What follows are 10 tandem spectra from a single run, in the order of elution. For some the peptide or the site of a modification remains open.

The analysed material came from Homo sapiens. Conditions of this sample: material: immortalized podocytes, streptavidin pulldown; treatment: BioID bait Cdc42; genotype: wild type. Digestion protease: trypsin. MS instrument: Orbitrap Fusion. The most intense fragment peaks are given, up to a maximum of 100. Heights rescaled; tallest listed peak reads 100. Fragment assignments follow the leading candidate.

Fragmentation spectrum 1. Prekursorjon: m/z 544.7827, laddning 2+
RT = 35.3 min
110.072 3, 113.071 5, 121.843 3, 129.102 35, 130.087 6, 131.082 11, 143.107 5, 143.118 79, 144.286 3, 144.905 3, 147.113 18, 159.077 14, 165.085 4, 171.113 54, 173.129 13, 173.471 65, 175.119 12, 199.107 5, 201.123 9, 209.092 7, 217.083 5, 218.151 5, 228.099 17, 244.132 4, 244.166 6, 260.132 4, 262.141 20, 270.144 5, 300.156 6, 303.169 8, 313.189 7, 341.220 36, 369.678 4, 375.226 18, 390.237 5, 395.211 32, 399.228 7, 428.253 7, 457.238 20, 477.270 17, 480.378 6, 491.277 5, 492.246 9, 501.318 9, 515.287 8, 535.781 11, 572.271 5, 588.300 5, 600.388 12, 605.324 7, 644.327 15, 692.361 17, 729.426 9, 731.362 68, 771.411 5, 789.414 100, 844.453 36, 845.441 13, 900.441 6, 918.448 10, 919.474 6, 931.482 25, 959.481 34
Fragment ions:
m/z 129.102: y1-H2O
m/z 130.087: y1-NH3
m/z 143.118: a2
m/z 147.113: y1
m/z 171.113: b2
m/z 201.123: y2-NH3
m/z 218.151: y2
m/z 244.132: internal TAA
m/z 300.156: b3
m/z 303.169: y6^2
m/z 390.237: y4
m/z 395.211: y8^2
m/z 477.270: y5
m/z 535.781: prec-H2O^2
m/z 572.271: internal PSQSTA
m/z 588.300: y6-NH3
m/z 605.324: y6
m/z 692.361: y7
m/z 771.411: y8-H2O
m/z 789.414: y8
m/z 900.441: y9-H2O
m/z 918.448: y9
Match: GLEPSQSTAAK
Assignment confidence: 99%
Runners-up: none in contention
Elemental formula: C45H77N13O18
Bonds covered: 8 of 10
Protein: ATP-dependent RNA helicase DDX24 (DDX24, Q9GZR7)
Another precursor seems to contribute: ASSLSESSPPK, 2+, precursor 545.27. Ions: b2 159.077, y2 244.166, y3 341.220, y4 428.253, y5 515.287, y6 644.327, y7 731.362, y9 931.482

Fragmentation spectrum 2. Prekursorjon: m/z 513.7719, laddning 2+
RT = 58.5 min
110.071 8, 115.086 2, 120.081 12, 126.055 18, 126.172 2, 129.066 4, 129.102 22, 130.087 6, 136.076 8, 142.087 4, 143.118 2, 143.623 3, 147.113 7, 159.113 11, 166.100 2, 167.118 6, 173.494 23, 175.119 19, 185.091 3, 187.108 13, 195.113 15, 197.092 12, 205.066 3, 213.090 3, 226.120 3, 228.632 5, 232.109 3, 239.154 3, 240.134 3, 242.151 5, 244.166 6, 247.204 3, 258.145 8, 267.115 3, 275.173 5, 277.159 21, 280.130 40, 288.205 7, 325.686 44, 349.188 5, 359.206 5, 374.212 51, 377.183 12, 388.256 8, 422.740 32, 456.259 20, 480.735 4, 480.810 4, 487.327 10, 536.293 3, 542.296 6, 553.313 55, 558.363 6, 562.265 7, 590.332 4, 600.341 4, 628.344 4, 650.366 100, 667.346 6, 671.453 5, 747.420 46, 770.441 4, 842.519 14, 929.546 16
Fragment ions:
m/z 167.118: internal PP-CO
m/z 175.119: y1
m/z 195.113: internal PP
m/z 277.159: y5^2
m/z 280.130: b3
m/z 325.686: y6^2
m/z 349.188: a4
m/z 359.206: y3
m/z 374.212: y7^2
m/z 377.183: b4
m/z 422.740: y8^2
m/z 456.259: y4
m/z 553.313: y5
m/z 650.366: y6
m/z 747.420: y7
Match: (pyro)-QAPPPPPPSR
Assignment confidence: 99%
Runners-up: none in contention
Elemental formula: C47H71N13O13
Bonds covered: 7 of 9
Protein: Actin nucleation-promoting factor WASL (WASL, O00401)

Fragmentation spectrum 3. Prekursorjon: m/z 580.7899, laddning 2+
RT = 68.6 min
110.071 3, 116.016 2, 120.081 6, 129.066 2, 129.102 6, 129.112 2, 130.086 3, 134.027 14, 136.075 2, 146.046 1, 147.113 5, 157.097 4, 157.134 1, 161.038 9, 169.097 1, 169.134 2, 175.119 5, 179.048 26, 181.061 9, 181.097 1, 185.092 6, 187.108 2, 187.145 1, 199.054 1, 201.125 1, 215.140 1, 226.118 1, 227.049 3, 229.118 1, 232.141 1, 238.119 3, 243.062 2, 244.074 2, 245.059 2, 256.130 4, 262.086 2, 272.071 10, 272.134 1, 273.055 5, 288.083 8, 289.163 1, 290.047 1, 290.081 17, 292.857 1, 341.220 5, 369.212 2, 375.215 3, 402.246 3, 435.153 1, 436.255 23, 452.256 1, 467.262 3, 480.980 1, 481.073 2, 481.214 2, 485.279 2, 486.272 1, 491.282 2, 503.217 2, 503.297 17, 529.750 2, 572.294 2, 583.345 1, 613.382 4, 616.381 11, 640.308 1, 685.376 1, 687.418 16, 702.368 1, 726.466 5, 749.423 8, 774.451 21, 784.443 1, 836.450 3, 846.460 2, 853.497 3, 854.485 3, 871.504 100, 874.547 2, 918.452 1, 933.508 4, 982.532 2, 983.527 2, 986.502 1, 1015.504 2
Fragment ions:
m/z 134.027: a1
m/z 157.097: internal PS-CO
m/z 175.119: y1
m/z 185.092: internal PS
m/z 187.145: internal IT-CO
m/z 215.140: internal IT
m/z 226.118: internal QP
m/z 238.119: internal PSA-H2O
m/z 256.130: internal PSA
m/z 262.086: a2
m/z 272.071: b2-H2O
m/z 272.134: y2-NH3
m/z 273.055: b2-NH3
m/z 289.163: y2
m/z 290.081: b2
m/z 369.212: internal PSAI
m/z 402.246: y3
m/z 436.255: y8^2
m/z 486.272: y4-NH3
m/z 491.282: y9-H2O^2
m/z 503.297: y4
m/z 583.345: internal PSAITL
m/z 616.381: y5
m/z 687.418: y6
m/z 774.451: y7
m/z 853.497: y8-H2O
m/z 854.485: y8-NH3
m/z 871.504: y8
m/z 982.532: y9-NH3
Match: C(cm)QPSAITLNR
Assignment confidence: 99%
Runners-up: none in contention
Elemental formula: C47H81N15O17S
Bonds covered: 8 of 9
Protein: Nuclear protein localization protein 4 homolog (NPLOC4, Q8TAT6)

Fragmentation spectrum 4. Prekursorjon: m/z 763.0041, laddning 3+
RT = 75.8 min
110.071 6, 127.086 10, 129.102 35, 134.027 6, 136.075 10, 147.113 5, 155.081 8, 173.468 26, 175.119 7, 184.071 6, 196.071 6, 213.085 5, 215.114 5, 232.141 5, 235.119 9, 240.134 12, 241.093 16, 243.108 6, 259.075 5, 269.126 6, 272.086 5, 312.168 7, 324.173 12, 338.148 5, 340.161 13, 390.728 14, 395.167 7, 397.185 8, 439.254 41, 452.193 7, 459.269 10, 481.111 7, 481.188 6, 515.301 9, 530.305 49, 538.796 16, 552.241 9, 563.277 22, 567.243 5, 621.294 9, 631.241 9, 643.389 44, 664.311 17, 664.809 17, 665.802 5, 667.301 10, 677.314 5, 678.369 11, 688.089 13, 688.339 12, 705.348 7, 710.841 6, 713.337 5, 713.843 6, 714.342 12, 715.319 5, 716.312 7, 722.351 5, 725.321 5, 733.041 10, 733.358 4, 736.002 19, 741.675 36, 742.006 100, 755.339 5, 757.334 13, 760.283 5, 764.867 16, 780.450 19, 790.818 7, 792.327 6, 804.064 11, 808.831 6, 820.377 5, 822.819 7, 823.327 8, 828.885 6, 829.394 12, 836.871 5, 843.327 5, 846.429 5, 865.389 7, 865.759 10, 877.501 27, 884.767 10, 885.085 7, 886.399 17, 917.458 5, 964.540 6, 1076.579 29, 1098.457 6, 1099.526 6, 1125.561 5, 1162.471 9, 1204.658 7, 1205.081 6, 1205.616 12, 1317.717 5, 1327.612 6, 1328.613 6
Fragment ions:
m/z 110.071: imm(H)
m/z 175.119: y1
m/z 215.114: y2-NH3
m/z 232.141: y2
m/z 259.075: b2
m/z 390.728: y7^2
m/z 439.254: y8^2
m/z 459.269: y4
m/z 530.305: y5
m/z 563.277: y10^2
m/z 567.243: b5-CH4SO
m/z 631.241: b5
m/z 643.389: y6
m/z 664.311: y12^2
m/z 664.809: y12^2+i
m/z 713.843: y13^2
m/z 741.675: prec-CH4SO^3
m/z 757.334: prec-NH3^3
m/z 760.283: b6
m/z 780.450: y7
m/z 820.377: y15-NH3^2
m/z 822.819: b14^2
m/z 823.327: b14^2+i
m/z 828.885: y15^2
m/z 829.394: y15^2+i
m/z 843.327: b7-H2O
m/z 877.501: y8
m/z 886.399: y16^2
m/z 964.540: y9
m/z 1098.457: b10-CH4SO
m/z 1125.561: y10
m/z 1162.471: b10
m/z 1327.612: y12
m/z 1328.613: y12+i
Match: (pyro)-QM(ox)EKDETVSDC(cm)SPHIANIGR
Assignment confidence: 99%
Runners-up: none in contention
Elemental formula: C92H147N27O37S2
Bonds covered: 15 of 19
Protein: F-actin-capping protein subunit beta (CAPZB, P47756)

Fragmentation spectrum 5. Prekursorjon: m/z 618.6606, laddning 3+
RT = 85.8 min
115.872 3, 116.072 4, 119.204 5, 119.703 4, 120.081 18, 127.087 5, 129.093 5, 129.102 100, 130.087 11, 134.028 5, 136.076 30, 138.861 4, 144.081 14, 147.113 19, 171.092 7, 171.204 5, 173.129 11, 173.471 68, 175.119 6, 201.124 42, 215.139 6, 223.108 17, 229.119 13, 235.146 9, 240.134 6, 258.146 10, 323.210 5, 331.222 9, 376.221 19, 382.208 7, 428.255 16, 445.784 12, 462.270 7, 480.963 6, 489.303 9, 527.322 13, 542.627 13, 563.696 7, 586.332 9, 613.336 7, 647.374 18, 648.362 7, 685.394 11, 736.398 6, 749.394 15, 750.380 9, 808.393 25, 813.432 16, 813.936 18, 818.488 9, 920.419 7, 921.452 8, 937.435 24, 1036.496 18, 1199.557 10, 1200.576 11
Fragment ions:
m/z 129.102: y1-H2O
m/z 130.087: y1-NH3
m/z 136.076: imm(Y)
m/z 147.113: y1
m/z 201.124: a2
m/z 215.139: internal LT
m/z 229.119: b2
m/z 258.146: y2-NH3
m/z 376.221: y3
m/z 428.255: b4
m/z 462.270: internal AVKY
m/z 489.303: y4
m/z 527.322: b5
m/z 542.627: y14^3
m/z 647.374: y6
m/z 749.394: y13^2
m/z 808.393: y7
m/z 813.432: y14^2
m/z 813.936: y14^2+i
m/z 818.488: b7
m/z 920.419: y8-NH3
m/z 937.435: y8
m/z 1036.496: y9
m/z 1199.557: y10
Match: DLKAVKYVEC(cm)SALTQK
Assignment confidence: 99%
Runners-up: none in contention
Elemental formula: C81H136N20O27S
Bonds covered: 12 of 15
Protein: Cell division control protein 42 homolog (CDC42, P60953)

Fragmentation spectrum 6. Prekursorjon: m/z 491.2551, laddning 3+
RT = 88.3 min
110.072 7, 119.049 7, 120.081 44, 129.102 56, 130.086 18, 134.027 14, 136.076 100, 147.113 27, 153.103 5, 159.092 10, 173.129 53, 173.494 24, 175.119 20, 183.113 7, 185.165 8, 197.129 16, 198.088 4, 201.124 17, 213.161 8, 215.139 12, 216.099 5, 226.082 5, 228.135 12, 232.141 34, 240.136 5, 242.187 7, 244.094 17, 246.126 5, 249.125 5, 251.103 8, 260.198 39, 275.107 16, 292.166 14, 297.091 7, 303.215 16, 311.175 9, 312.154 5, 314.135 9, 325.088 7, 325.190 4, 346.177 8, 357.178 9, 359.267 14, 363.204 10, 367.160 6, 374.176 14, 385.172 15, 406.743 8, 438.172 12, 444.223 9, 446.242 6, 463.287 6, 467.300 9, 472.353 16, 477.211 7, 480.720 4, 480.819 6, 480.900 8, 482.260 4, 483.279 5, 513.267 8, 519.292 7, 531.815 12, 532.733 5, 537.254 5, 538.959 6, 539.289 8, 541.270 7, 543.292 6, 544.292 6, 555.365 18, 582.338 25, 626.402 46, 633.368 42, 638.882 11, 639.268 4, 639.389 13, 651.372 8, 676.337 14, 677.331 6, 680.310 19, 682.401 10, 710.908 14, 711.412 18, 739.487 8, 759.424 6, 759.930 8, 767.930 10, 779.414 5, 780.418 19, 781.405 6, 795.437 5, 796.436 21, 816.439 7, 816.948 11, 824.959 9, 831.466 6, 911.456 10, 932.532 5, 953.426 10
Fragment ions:
m/z 129.102: y1-H2O
m/z 130.086: y1-NH3
m/z 136.076: imm(Y)
m/z 147.113: y1
m/z 242.187: y2-H2O
m/z 260.198: y2
m/z 292.166: b2
m/z 314.135: internal PTD
m/z 346.177: b3-NH3
m/z 359.267: y3
m/z 363.204: b3
m/z 374.176: internal C(cm)LV
m/z 385.172: internal APTD
m/z 438.172: internal YC(cm)L
m/z 472.353: y4
m/z 543.292: b5-H2O
m/z 633.368: y5
m/z 676.337: b6
m/z 779.414: y6-NH3
m/z 796.436: y6
m/z 911.456: y7
Match: YKAPTDYC(cm)LVLK
Assignment confidence: 99%
Runners-up: none in contention
Elemental formula: C68H106N14O20S
Bonds covered: 9 of 11
Protein: Ras-associated and pleckstrin homology domains-containing protein 1 (RAPH1, Q70E73)

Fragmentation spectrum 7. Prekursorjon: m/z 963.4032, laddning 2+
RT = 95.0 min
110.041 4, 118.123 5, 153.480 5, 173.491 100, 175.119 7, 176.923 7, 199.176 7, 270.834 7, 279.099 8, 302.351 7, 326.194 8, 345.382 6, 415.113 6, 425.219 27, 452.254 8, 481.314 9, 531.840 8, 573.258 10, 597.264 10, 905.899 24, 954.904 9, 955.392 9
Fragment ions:
m/z 175.119: y1
m/z 279.099: b2
m/z 425.219: y3
m/z 573.258: y9^2
m/z 597.264: y5
m/z 905.899: y14^2
m/z 954.904: prec-NH3^2
Match: DYLLC(cm)DYNRDGDSYR
Assignment confidence: 90%
Runners-up: none in contention
Elemental formula: C81H116N22O31S
Bonds covered: 6 of 14
Protein: F-actin-capping protein subunit beta (CAPZB, P47756)

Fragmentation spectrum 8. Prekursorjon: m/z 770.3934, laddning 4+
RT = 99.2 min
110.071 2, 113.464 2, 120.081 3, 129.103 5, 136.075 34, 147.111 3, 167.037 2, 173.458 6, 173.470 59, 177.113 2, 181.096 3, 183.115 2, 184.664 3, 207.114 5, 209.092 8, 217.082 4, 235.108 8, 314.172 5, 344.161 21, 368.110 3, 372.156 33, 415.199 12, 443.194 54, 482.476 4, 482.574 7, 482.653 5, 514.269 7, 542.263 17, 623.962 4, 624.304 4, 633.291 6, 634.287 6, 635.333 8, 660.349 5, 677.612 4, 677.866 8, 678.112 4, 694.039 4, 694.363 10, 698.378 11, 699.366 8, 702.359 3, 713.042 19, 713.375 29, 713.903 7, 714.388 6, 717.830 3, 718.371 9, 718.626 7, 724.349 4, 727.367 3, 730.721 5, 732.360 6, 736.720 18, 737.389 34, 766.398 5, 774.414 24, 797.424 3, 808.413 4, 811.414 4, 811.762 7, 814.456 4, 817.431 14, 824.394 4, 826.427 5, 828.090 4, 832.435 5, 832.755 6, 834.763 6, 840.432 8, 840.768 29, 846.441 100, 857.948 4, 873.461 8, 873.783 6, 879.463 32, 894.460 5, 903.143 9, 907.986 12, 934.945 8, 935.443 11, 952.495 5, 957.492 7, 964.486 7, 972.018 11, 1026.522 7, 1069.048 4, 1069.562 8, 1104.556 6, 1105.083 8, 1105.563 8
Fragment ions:
m/z 110.071: imm(H)
m/z 136.075: imm(Y)
m/z 181.096: a2
m/z 207.114: internal YA-CO
m/z 209.092: b2
m/z 217.082: internal SE
m/z 235.108: internal YA
m/z 314.172: internal ELA
m/z 344.161: a3
m/z 372.156: b3
m/z 415.199: a4
m/z 443.194: b4
m/z 514.269: a5
m/z 542.263: b5
m/z 677.612: y26^4
m/z 677.866: y26^4+i
m/z 678.112: y26^4+2i
m/z 694.039: y19^3
m/z 713.042: y20^3
m/z 713.375: y20^3+i
m/z 713.903: y13^2
m/z 718.371: y27^4
m/z 718.626: y27^4+i
m/z 736.720: y21^3
m/z 774.414: y22^3
m/z 817.431: y23^3
m/z 846.441: y24^3
m/z 879.463: y25^3
m/z 903.143: y26^3
m/z 907.986: y17^2
m/z 957.492: y27^3
m/z 972.018: y18^2
m/z 1069.048: y20^2
Match: (pyro)-QPYAVSELAGHQTSAESWGTGRAVARIPR
Assignment confidence: 90%
Runners-up: none in contention
Elemental formula: C134H208N42O42
Bonds covered: 12 of 28
Protein: Large ribosomal subunit protein uL4 (RPL4, P36578)

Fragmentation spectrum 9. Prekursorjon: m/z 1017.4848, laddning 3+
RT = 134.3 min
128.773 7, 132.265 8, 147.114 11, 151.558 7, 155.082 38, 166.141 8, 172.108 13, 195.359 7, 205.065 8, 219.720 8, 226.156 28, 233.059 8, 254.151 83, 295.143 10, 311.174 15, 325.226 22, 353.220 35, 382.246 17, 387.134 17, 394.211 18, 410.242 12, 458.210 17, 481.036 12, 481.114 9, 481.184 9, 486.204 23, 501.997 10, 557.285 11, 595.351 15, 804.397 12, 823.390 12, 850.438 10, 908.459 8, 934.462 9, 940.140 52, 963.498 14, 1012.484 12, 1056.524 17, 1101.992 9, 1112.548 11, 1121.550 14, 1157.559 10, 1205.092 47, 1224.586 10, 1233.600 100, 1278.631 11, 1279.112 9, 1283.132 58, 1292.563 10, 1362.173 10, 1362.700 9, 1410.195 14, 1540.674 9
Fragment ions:
m/z 147.114: y1
m/z 205.065: a2
m/z 233.059: b2
m/z 254.151: internal PGV
m/z 353.220: internal PGVV
m/z 387.134: b4
m/z 410.242: internal PGVVG
m/z 458.210: a5
m/z 486.204: b5
m/z 595.351: y5
m/z 940.140: y26^3
m/z 963.498: y16^2
m/z 1012.484: y17-NH3^2
m/z 1056.524: b20^2
m/z 1112.548: y19-NH3^2
m/z 1205.092: y21^2
m/z 1224.586: y22-H2O^2
m/z 1233.600: y22^2
m/z 1283.132: y23^2
Match: C(cm)APGVVGPAEADIDFDIIRNDNDTFTVK
Assignment confidence: 90%
Runners-up: none in contention
Elemental formula: C132H204N34O47S
Bonds covered: 9 of 27
Protein: Filamin-A (FLNA, P21333)

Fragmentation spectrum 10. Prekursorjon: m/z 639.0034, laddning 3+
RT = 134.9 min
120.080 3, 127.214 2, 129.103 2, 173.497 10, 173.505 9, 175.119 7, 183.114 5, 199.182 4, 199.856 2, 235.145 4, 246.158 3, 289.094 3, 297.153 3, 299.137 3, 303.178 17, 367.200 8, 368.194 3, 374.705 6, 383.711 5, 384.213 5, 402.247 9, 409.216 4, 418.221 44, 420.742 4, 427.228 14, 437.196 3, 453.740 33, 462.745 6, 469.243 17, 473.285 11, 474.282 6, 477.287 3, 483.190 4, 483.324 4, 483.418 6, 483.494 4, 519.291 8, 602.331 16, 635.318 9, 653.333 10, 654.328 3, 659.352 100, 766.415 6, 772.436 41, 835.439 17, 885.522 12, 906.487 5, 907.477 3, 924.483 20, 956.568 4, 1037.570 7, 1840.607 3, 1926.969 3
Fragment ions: no ion series assigned
Match: no peptide assigned